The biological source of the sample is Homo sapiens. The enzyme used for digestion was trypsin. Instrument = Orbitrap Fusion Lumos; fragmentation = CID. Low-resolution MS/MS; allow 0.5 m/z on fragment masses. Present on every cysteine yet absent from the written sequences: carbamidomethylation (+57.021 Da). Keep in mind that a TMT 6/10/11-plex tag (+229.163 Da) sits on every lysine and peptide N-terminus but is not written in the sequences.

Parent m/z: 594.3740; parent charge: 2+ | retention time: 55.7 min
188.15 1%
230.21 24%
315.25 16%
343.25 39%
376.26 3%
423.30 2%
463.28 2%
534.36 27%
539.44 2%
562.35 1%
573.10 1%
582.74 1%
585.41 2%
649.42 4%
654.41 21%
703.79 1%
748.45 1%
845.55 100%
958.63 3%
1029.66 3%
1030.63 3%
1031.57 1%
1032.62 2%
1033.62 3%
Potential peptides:
* IPVDASK [very likely]
Stretches of unproven order: none
Identified fragments:
- y6, 845.55
- b1, 343.25
- y3, 534.36
- b4, 654.41
- a1, 315.25
- y4, 649.42
- y1, 376.26
- prec-H2O(2+), 585.41
- y2, 463.28
- b3, 539.44
- y5, 748.45